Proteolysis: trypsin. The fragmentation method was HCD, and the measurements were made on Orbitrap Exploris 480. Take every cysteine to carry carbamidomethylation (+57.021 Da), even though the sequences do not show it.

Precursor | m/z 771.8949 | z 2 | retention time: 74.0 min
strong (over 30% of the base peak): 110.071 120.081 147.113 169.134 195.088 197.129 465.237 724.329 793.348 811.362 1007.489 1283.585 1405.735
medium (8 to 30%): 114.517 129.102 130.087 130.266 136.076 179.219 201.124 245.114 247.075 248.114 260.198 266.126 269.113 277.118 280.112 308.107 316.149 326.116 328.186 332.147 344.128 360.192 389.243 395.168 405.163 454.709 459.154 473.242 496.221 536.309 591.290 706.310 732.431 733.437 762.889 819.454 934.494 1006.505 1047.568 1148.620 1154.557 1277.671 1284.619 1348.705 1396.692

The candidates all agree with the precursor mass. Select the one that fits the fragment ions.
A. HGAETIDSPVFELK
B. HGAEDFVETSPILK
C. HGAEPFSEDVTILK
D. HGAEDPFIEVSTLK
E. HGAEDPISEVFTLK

Answer: A
Looking at matched b and y ions, we get 23 for A, 11 for B, 11 for C, 11 for D and 11 for E.

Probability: 0.99
Matched peaks:
imm(H): 110.07
b10: 1007.49
b2: 195.09
imm(F): 120.08
b7: 724.33
PV internal: 197.13
y1: 147.11
y13: 1405.74
b12: 1283.59
PV-CO internal: 169.13
b8-H2O: 793.35
b8: 811.36
y4: 536.31
y7: 819.45
y2: 260.20
y1-H2O: 129.10
y12: 1348.71
b3: 266.13
b13: 1396.69
b4: 395.17
FE internal: 277.12
y11: 1277.67
y1-NH3: 130.09
b5: 496.22
precursor-H2O 2+: 762.89
y8: 934.49
b11: 1154.56
y10: 1148.62
y9: 1047.57
y6: 732.43
PVFE internal: 473.24
y3: 389.24
b7-H2O: 706.31
b9 2+: 454.71
b3-H2O: 248.11
b6-H2O: 591.29
IDS internal: 316.15